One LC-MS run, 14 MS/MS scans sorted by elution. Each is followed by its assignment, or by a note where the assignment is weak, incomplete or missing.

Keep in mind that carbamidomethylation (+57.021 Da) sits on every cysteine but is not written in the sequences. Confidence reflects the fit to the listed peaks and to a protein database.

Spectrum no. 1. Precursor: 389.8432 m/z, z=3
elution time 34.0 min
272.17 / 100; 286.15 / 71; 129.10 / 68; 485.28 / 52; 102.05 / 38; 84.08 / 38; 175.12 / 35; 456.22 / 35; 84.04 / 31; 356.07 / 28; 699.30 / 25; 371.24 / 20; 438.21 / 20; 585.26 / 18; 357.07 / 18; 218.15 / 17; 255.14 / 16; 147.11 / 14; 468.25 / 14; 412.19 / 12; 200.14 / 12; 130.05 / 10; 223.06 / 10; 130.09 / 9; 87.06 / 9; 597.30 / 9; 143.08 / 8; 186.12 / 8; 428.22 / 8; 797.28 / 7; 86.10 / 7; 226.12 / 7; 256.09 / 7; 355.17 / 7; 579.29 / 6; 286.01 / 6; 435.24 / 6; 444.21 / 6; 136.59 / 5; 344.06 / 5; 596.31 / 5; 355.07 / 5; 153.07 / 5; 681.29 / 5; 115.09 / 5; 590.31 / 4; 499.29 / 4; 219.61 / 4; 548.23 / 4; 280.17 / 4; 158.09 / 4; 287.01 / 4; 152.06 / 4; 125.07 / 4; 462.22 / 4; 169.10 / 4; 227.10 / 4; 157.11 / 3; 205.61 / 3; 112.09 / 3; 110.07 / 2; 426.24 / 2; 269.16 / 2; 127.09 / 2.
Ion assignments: 175.12 is y1 +R, 272.17 is y2 +P, 136.59 is y2^2, 371.24 is y3 +V, 186.12 is y3^2, 485.28 is y4 +N, 286.15 is b2 +RE, 797.28 is b6, 157.11 is y1-H2O, 158.09 is y1-NH3, 255.14 is y2-NH3, 468.25 is y4-NH3, 596.31 is y5-H2O, 597.30 is y5-NH3, 355.17 is b3-H3PO4, 456.22 is b4-H3PO4, 585.26 is b5-H3PO4, 699.30 is b6-H3PO4, 444.21 is internal TENV, 84.04 is imm(E-H2O), 87.06 is imm(N), 102.05 is imm(E), 112.09 is imm(R-NH3)
Call: RES(ph)TENVPR [90%] / REST(ph)ENVPR [10%]
The peaks do not settle the modification site.
Precursor mass error: -0.3 ppm | Order taken from the database: R1-E2, S3-E5

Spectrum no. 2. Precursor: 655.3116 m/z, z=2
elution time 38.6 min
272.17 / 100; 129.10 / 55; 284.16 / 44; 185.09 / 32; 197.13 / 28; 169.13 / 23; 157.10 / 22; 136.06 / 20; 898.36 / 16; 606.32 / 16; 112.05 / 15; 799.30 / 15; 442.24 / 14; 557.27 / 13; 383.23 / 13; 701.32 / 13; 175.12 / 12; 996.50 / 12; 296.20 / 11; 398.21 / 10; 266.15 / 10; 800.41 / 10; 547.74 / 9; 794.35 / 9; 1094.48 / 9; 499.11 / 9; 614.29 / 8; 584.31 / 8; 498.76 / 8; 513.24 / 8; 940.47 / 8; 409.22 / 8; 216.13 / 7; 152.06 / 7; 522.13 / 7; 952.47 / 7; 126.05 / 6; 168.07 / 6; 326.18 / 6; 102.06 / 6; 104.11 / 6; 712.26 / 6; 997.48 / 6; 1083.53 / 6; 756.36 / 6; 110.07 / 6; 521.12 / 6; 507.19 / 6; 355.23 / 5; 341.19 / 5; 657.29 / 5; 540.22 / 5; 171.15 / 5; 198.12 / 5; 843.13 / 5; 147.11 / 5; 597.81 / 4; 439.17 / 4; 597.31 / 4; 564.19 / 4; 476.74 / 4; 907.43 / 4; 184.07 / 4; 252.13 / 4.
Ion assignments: 175.12 is y1 +R, 272.17 is y2 +P, 439.17 is y3 +S(ph), 540.22 is y4 +T, 712.26 is y6 +GD, 799.30 is y7 +S, 898.36 is y8 +V, 1094.48 is y10 +PV, 547.74 is y10^2, 216.13 is b2 +KS, 341.19 is y3-H3PO4, 442.24 is y4-H3PO4, 557.27 is y5-H3PO4, 614.29 is y6-H3PO4, 701.32 is y7-H3PO4, 996.50 is y10-H3PO4, 498.76 is y10-H3PO4^2, 198.12 is b2-H2O, 940.47 is b10-H3PO4, 606.32 is prec-H3PO4^2, 266.15 is internal SPV-H2O, 284.16 is internal SPV, 296.20 is internal PVV, 383.23 is internal SPVV
Call: KSPVVSGDTS(ph)PR [99%]
Precursor mass error: +0.9 ppm | Order taken from the database: K1-S2, P3-V4, G7-D8

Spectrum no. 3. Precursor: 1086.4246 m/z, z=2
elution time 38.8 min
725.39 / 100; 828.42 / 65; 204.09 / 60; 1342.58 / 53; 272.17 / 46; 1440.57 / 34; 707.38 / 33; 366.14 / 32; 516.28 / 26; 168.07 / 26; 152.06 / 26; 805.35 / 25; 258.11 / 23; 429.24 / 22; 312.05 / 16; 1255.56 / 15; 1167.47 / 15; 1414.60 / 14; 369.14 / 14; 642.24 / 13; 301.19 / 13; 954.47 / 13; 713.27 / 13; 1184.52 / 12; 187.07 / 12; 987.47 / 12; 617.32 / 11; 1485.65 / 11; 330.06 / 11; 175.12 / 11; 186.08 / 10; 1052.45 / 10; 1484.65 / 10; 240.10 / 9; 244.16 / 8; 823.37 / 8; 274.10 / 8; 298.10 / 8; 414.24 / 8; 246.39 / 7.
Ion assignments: 244.16 is y2 +PK, 301.19 is y3 +G, 429.24 is y5 +GA, 516.28 is y6 +S, 617.32 is y7 +T, 828.42 is y9 +PN, 1052.45 is y11 +GS(ph), 1167.47 is y12 +D, 1440.57 is y15 +SAD, 954.47 is y11-H3PO4, 1184.52 is y13-H3PO4, 1255.56 is y14-H3PO4, 1342.58 is y15-H3PO4, 1484.65 is y17-H3PO4, 642.24 is b7-H2O, 713.27 is b8-H2O, 240.10 is internal GEA-H2O, 258.11 is internal GEA, 1485.65 is y17-H3PO4+i
Call: SEGEGEAASADDGS(ph)PNTSGAGPK picked at isotope +1 [99%]
Order taken from the database: S1-A8, S9-D11, G13-S14, P15-N16, G19-A20, P22-K23

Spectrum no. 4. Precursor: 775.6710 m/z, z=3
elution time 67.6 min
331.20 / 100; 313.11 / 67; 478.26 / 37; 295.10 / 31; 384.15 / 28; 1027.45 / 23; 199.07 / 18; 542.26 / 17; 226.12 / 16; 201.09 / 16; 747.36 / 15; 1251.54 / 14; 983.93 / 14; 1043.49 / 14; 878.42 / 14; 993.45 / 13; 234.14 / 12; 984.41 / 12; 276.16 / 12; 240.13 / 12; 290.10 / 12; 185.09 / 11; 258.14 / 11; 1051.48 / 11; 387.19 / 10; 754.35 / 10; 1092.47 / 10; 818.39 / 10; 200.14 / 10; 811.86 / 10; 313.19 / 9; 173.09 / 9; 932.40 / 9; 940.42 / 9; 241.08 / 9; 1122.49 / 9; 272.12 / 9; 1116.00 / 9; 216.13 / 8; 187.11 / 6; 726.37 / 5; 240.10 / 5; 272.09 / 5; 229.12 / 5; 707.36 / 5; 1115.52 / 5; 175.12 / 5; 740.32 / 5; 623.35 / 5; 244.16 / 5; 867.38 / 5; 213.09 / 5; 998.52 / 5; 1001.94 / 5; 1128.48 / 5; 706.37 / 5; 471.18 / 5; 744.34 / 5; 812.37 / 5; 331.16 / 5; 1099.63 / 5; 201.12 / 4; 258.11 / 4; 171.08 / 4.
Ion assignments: 234.14 is y2 +SK, 331.20 is y3 +P, 478.26 is y4 +F, 706.37 is y6 +EV, 878.42 is y8 +GD, 993.45 is y9 +D, 1122.49 is y10 +E, 1251.54 is y11 +E, 754.35 is y14^2 +GAK, 811.86 is y15^2 +N(deam), 940.42 is y17^2 +QE, 983.93 is y18^2 +S, 1027.45 is y19^2 +S, 272.12 is b3 +AAE, 216.13 is y2-H2O, 313.19 is y3-H2O, 867.38 is y16-H2O^2, 387.19 is internal KEE
Call: AAESSQEN(deam)GAKEEDGDEVFPSK [95%]
Precursor mass error: -0.7 ppm | Order taken from the database: A1-E3, Q6-E7, G9-K11, G15-D16, E17-V18, S21-K22

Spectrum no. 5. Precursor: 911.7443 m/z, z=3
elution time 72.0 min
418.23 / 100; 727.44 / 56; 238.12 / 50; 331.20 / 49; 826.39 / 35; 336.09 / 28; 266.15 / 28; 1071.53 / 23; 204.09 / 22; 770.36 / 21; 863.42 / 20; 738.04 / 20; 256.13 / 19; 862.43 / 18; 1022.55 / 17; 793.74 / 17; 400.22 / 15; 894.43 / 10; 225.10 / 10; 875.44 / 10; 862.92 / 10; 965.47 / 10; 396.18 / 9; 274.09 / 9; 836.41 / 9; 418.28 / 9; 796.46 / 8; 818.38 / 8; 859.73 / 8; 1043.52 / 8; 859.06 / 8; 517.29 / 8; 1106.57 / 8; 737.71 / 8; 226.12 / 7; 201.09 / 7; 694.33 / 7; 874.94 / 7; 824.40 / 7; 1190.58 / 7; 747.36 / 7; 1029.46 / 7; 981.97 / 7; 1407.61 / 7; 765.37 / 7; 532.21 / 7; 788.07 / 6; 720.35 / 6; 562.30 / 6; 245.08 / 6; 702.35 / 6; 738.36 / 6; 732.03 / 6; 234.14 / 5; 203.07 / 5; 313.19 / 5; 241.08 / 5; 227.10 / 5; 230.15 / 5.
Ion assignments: 234.14 is y2 +SK, 331.20 is y3 +P, 418.23 is y4 +S, 517.29 is y5 +V, 727.44 is y7 +PL, 894.43 is y8 +S(ph), 562.30 is y10^2 +TK, 874.94 is y16^2, 256.13 is b3 +SAP, 313.19 is y3-H2O, 400.22 is y4-H2O, 796.46 is y8-H3PO4, 1071.53 is y20-H3PO4^2, 238.12 is b3-H2O, 396.18 is b5-H3PO4, 201.09 is internal EA, 230.15 is internal TK, 336.09 is internal PAS(ph), 532.21 is internal PAS(ph)PV, 875.44 is y16^2+i
Call: SAPAS(ph)PVQS(ph)PAKEAETKS(ph)PLVSPSK [80%] / S(ph)APASPVQS(ph)PAKEAETKS(ph)PLVSPSK [5%]
The peaks do not settle the modification site.

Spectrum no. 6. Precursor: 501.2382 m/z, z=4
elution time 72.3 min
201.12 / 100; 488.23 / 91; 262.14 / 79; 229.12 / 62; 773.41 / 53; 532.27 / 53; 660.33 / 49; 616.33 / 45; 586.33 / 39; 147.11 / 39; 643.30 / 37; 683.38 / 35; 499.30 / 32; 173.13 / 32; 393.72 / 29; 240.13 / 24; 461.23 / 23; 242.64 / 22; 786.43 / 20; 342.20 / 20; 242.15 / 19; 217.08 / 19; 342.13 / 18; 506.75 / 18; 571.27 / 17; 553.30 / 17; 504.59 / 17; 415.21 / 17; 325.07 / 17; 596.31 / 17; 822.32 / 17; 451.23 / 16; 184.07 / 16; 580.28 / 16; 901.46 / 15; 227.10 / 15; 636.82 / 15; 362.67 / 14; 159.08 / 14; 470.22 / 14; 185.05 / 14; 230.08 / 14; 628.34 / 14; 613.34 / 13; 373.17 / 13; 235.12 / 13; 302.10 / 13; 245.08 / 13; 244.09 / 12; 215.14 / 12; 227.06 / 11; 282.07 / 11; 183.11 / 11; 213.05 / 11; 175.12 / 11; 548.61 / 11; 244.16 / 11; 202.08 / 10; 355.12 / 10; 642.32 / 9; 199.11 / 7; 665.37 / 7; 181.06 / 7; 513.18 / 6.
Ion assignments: 147.11 is y1 +K, 262.14 is y2 +D, 488.23 is y4 +PE, 616.33 is y5 +K, 786.43 is y7 +GI, 393.72 is y7^2, 901.46 is y8 +D, 451.23 is y8^2, 580.28 is y10^2 +EQ(deam), 636.82 is y11^2 +I, 548.61 is y14^3 +DQK, 230.08 is b2 +ND, 373.17 is y3-H2O, 470.22 is y4-H2O, 506.75 is y9-H2O^2, 571.27 is y10-H2O^2, 213.05 is b2-NH3, 202.08 is a2, 302.10 is internal Q(deam)DG, 342.13 is internal PED
Call: NDEDQKIEQ(deam)DGIKPEDK [70%] / NDEDQKIEQDGIKPEDK picked at isotope +1 [20%] / NDEDQ(deam)KIEQDGIKPEDK [5%]

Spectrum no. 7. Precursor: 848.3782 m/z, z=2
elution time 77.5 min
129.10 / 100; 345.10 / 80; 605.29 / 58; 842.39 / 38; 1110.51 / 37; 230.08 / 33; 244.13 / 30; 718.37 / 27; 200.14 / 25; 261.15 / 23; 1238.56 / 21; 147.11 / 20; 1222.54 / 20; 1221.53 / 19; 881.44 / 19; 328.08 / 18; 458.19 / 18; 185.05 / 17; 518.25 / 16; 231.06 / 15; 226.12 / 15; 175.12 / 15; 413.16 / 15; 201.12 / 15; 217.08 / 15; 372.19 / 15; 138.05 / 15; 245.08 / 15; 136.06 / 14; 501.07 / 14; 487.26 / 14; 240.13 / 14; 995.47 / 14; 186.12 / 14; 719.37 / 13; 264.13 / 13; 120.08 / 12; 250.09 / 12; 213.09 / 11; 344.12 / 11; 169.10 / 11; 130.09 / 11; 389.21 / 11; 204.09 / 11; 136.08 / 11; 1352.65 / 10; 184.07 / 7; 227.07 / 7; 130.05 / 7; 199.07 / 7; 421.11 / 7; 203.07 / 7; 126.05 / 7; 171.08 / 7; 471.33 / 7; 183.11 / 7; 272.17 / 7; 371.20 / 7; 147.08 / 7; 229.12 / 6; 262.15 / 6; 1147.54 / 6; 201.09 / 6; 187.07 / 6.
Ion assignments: 147.11 is y1 +K, 261.15 is y2 +N, 389.21 is y3 +Q, 518.25 is y4 +E, 605.29 is y5 +S, 718.37 is y6 +L, 881.44 is y7 +Y, 995.47 is y8 +N, 1110.51 is y9 +D, 1238.56 is y10 +Q, 230.08 is b2 +N(deam)N, 345.10 is b3 +D, 458.19 is b4 +L, 129.10 is y1-H2O, 130.09 is y1-NH3, 244.13 is y2-NH3, 371.20 is y3-H2O, 372.19 is y3-NH3, 1221.53 is y10-NH3, 328.08 is b3-NH3, 183.11 is internal LS-H2O, 199.07 is internal SE-H2O, 201.12 is internal LS, 217.08 is internal SE, 229.12 is internal DL, 136.08 is imm(Y), 1222.54 is y10-NH3+i
Call: N(deam)NDLQDNYLSEQNK [55%] / NN(deam)DLQDNYLSEQNK [45%]
The peaks do not settle the modification site.

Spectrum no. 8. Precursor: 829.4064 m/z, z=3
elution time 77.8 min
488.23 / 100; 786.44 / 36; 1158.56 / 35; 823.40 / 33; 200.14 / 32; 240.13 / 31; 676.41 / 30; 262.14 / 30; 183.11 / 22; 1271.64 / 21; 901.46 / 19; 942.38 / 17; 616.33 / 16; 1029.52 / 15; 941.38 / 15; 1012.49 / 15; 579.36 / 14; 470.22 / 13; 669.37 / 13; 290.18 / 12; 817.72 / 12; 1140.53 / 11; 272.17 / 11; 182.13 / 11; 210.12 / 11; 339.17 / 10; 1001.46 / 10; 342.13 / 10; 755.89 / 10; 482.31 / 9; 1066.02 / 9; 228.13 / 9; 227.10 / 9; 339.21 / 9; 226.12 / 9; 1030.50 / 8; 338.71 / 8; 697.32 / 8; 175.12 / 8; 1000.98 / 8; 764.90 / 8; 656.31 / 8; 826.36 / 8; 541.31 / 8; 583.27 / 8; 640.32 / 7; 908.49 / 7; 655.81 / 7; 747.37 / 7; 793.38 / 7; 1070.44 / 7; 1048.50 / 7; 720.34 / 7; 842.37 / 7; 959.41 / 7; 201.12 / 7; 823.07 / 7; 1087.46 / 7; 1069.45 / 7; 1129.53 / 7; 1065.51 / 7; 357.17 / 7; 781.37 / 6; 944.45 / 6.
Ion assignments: 262.14 is y2 +DK, 488.23 is y4 +PE, 616.33 is y5 +K, 786.44 is y7 +GI, 901.46 is y8 +D, 1029.52 is y9 +Q, 1158.56 is y10 +E, 1271.64 is y11 +I, 1001.46 is y17^2, 1065.51 is y18^2 +K, 228.13 is b2 +QV, 357.17 is b3 +E, 959.41 is b8, 1087.46 is b9 +Q, 793.38 is b13^2, 1048.50 is b18^2, 470.22 is y4-H2O, 1012.49 is y9-NH3, 1140.53 is y10-H2O, 755.89 is y13-NH3^2, 210.12 is b2-H2O, 339.17 is b3-H2O, 583.27 is b5-NH3, 697.32 is b6-H2O, 826.36 is b7-H2O, 941.38 is b8-H2O, 942.38 is b8-NH3, 1069.45 is b9-H2O, 655.81 is b11-H2O^2, 656.31 is b11-NH3^2, 720.34 is b12-H2O^2, 842.37 is b14-NH3^2, 200.14 is a2, 823.40 is prec-H2O^3, 227.10 is internal PE, 342.13 is internal PED, 1066.02 is y18^2+i, 1070.44 is b9-H2O+i
Call: QVEKN(deam)DEDQKIEQDGIKPEDK [90%] / QVEKNDEDQ(deam)KIEQDGIKPEDK [5%]
The peaks do not settle the modification site.
Precursor mass error: +6.2 ppm | Order taken from the database: Q1-V2, N5-D8, G15-I16, D20-K21

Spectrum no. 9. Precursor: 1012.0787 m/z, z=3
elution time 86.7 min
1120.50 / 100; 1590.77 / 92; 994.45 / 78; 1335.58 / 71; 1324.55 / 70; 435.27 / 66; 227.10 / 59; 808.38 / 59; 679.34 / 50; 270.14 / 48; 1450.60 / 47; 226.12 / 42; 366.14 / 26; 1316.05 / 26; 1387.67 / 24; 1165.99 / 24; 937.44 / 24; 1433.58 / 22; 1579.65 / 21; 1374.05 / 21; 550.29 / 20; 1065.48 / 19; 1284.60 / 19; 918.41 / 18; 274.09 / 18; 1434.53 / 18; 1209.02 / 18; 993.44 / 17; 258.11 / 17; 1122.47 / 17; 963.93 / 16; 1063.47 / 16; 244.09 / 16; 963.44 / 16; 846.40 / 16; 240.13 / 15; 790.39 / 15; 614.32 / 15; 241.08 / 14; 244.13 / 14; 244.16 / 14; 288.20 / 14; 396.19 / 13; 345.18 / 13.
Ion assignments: 288.20 is y2 +IR, 435.27 is y3 +F, 550.29 is y4 +D, 679.34 is y5 +E, 808.38 is y6 +E, 937.44 is y7 +E, 994.45 is y8 +G, 1433.58 is y12, 345.18 is b4, 790.39 is y6-H2O, 396.19 is y6-NH3^2, 1063.47 is y9-H3PO4, 1120.50 is y10-H3PO4, 1335.58 is y12-H3PO4, 1450.60 is y13-H3PO4, 1579.65 is y14-H3PO4, 918.41 is y16-H3PO4^2, 1209.02 is y21-H3PO4^2, 1324.55 is y24-H3PO4^2, 270.14 is b3-H2O, 226.12 is internal SVG-H2O, 244.13 is internal SVG, 258.11 is internal QE
Call: TSVGSSSSDEYKQEDSQGS(ph)GEEEDFIR picked at isotope +1 [99%]
Order taken from the database: T1-G4, S5-D15, S16-S19, I26-R27

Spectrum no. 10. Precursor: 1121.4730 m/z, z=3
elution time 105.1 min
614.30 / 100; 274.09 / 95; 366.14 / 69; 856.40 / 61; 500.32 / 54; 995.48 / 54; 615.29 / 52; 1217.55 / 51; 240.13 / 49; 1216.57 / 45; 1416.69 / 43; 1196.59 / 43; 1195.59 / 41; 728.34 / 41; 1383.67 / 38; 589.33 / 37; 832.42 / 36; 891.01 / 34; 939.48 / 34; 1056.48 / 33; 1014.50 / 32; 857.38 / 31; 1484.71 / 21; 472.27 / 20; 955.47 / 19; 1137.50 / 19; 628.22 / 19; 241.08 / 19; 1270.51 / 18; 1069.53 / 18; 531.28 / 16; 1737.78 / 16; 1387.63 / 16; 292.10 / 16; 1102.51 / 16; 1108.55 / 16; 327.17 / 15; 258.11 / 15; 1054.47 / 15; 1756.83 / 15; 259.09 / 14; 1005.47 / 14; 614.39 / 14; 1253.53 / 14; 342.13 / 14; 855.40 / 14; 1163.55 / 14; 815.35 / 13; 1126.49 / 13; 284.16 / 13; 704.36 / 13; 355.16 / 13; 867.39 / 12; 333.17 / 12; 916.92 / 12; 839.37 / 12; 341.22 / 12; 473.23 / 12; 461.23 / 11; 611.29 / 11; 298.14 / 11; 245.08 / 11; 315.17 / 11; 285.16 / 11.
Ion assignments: 333.17 is y3 +EGK, 461.23 is y4 +Q, 589.33 is y5 +K, 704.36 is y6 +D, 832.42 is y7 +Q, 995.48 is y8 +Y, 1108.55 is y9 +L, 1195.59 is y10 +S, 1383.67 is y12 +ST, 1484.71 is y13 +T, 1054.47 is y18^2, 473.23 is b4, 315.17 is y3-H2O, 1005.47 is y18-H3PO4^2, 327.17 is b3-H2O, 1196.59 is y10+i
Call: SEKQSSPDQVS(ph)PVS(ph)EMTSTSLYQDKQEGK picked at isotope +2 [60%] / SEKQSS(ph)PDQVSPVS(ph)EMTSTSLYQDKQEGK picked at isotope +2 [10%]
The peaks do not settle the modification site.

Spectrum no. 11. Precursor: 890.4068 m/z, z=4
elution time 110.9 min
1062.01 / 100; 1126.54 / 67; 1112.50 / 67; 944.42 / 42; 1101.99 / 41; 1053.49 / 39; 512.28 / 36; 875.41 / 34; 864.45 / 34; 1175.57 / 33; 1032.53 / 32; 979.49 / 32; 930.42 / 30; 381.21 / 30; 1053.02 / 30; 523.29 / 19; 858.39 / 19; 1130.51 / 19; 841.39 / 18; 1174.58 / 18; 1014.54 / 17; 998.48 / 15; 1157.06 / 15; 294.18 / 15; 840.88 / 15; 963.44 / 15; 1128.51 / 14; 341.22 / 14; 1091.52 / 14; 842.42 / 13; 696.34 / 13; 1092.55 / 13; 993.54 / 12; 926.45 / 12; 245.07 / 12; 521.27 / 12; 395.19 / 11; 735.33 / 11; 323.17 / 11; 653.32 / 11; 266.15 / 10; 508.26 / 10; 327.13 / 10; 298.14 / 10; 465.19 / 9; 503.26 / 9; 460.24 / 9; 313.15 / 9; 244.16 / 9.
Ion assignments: 294.18 is y2 +FK, 381.21 is y3 +S, 523.29 is y5 +AA, 930.42 is y8 +YED, 1126.54 is y10 +PV, 1053.49 is y18^2, 1101.99 is y19^2 +P, 875.41 is b8, 1130.51 is b11 +SPA, 1053.02 is y19-H3PO4^2, 512.28 is b5-H3PO4, 858.39 is b8-NH3, 864.45 is b9-H3PO4, 944.42 is b9-H2O, 1032.53 is b11-H3PO4, 1112.50 is b11-H2O, 245.07 is internal ED, 266.15 is internal PPA, 323.17 is internal PQP, 521.27 is internal PPASPA
Call: AKTQT(ph)PPASPAPQPTEERLPSS(ph)PVYEDAASFK picked at isotope +1 [50%] / AKTQT(ph)PPASPAPQPTEERLPS(ph)SPVYEDAASFK picked at isotope +1 [15%] / AKT(ph)QTPPASPAPQPTEERLPSS(ph)PVYEDAASFK picked at isotope +1 [5%] / AKTQT(ph)PPAS(ph)PAPQPTEERLPSSPVYEDAASFK picked at isotope +1 [5%]
The peaks do not settle the modification site.

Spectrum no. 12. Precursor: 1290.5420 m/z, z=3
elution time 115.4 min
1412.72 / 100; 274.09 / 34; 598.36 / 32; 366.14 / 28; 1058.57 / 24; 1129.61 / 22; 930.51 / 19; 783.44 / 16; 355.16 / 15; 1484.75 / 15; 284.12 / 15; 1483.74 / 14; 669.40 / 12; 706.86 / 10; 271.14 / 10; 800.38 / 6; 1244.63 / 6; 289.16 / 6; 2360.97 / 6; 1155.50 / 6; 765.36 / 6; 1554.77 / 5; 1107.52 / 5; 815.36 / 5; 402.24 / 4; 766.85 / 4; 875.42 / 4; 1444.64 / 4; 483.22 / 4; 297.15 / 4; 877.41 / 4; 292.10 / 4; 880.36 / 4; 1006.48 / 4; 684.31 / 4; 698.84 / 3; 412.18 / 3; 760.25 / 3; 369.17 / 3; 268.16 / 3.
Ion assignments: 289.16 is y2 +NR, 402.24 is y3 +I, 598.36 is y5 +PV, 669.40 is y6 +A, 783.44 is y7 +N, 930.51 is y8 +F, 1058.57 is y10 +GA, 1129.61 is y11 +A, 1244.63 is y12 +D, 1412.72 is y14 +PA, 706.86 is y14^2, 1483.74 is y15 +A, 1554.77 is y16 +A, 271.14 is b3 +GVN, 268.16 is internal APV, 284.12 is internal PAD, 355.16 is internal APAD, 369.17 is internal EAAP, 412.18 is internal PADAG, 483.22 is internal PADAGA, 1484.75 is y15+i
Call: GVNFAEEPM(ox)HS(ph)DSEDGEEEEAAPADAGAFNAPVINR picked at isotope +1 [40%] / GVNFAEEPM(ox)HSDS(ph)EDGEEEEAAPADAGAFNAPVINR picked at isotope +1 [35%] / GVNFAEEP(ox)MHS(ph)DSEDGEEEEAAPADAGAFNAPVINR picked at isotope +1 [5%]
The peaks do not settle the modification site.

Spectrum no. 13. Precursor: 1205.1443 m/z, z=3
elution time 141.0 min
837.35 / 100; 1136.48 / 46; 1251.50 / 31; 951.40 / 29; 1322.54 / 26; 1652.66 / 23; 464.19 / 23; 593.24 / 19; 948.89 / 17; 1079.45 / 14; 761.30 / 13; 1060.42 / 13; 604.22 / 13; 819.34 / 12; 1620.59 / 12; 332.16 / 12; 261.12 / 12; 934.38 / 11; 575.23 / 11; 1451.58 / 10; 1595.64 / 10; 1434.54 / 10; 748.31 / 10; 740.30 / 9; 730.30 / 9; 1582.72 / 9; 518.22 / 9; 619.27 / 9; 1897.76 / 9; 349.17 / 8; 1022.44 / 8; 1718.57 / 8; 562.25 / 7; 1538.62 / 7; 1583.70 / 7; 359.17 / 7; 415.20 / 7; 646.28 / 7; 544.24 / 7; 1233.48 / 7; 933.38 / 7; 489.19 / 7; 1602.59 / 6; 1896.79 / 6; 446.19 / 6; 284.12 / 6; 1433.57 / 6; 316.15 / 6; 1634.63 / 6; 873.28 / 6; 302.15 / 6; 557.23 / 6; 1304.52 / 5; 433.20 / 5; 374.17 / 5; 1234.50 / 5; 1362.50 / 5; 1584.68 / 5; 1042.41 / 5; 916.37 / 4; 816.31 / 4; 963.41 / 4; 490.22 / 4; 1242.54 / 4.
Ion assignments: 349.17 is y3 +DSK, 464.19 is y4 +D, 593.24 is y5 +E, 740.30 is y6 +F, 837.35 is y7 +P, 951.40 is y8 +N, 1022.44 is y9 +A, 1079.45 is y10 +G, 1136.48 is y11 +G, 1251.50 is y12 +N(deam), 1322.54 is y13 +A, 1451.58 is y14 +E, 819.34 is y7-H2O, 933.38 is y8-H2O, 1304.52 is y13-H2O, 1433.57 is y14-H2O, 1434.54 is y14-NH3, 1634.63 is y17-H3PO4, 730.30 is b7-NH3, 916.37 is b8-NH3, 1362.50 is b12-NH3, 1620.59 is b15-NH3, 261.12 is internal PY, 302.15 is internal PFG, 332.16 is internal PYA, 359.17 is internal NPF, 374.17 is internal PFE, 433.20 is internal PYAT, 604.22 is internal PFEDD
Call: GQPYATEWSDDESGNPFGGS(ph)EAN(deam)GGANPFEDDSK [80%] / GQ(deam)PYATEWSDDESGNPFGGS(ph)EANGGANPFEDDSK [10%]

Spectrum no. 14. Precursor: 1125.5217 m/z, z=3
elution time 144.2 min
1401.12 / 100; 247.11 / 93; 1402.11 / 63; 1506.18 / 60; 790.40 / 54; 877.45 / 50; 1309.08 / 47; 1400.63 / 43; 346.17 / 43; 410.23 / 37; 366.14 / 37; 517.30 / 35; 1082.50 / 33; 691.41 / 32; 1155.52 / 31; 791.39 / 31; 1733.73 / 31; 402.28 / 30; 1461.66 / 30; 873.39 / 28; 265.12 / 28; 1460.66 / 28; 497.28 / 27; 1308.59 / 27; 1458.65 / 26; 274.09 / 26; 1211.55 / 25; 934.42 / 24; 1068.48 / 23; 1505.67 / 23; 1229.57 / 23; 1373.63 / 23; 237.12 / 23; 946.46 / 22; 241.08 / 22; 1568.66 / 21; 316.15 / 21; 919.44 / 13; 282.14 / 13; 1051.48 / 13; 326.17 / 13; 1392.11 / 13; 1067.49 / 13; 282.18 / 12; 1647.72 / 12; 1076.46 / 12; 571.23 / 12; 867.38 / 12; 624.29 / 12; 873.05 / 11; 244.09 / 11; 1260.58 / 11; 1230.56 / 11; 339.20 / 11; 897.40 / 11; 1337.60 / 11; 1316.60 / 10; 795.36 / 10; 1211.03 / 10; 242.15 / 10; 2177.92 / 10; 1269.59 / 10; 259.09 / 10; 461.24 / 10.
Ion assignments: 402.28 is y3 +KVR, 517.30 is y4 +D, 790.40 is y7 +GTD, 919.44 is y8 +E, 1082.50 is y9 +Y, 1229.57 is y10 +F, 1316.60 is y11 +S, 1373.63 is y12 +G, 1460.66 is y13 +S, 795.36 is y14^2 +E, 1733.73 is y16 +SG, 867.38 is y16^2, 2177.92 is y20, 1211.03 is y22^2 +QD, 1309.08 is y24^2 +PV, 1401.12 is y26^2 +PS, 1506.18 is y28^2 +PL, 265.12 is b2 +YT, 461.24 is b4 +VP, 1211.55 is y10-H2O, 1392.11 is y26-H2O^2, 247.11 is b2-H2O, 346.17 is b3-H2O, 237.12 is a2, 244.09 is internal QD, 282.14 is internal PSP, 316.15 is internal N(deam)LS, 624.29 is internal PSPVQD, 1461.66 is y13+i
Call: YTVPLPSPVQDSEN(deam)LSGESGSFYEGTDDKVR [70%] / YTVPLPSPVQ(deam)DSENLSGESGSFYEGTDDKVR [20%]
The peaks do not settle the modification site.

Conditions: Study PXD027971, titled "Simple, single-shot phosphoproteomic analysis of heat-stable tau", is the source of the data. Species in the dataset: Macaca mulatta and Rattus norvegicus. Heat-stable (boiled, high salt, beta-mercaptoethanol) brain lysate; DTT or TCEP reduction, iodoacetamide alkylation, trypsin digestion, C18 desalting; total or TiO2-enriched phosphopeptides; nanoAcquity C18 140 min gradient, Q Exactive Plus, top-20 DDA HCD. Experimental condition: material: dorsolateral prefrontal cortex; time: 19.5 years of age; age group: aged, low tau phosphorylation; extract: heat-stable fraction, TiO2 phosphopeptide enrichment. Cleavage enzyme: trypsin.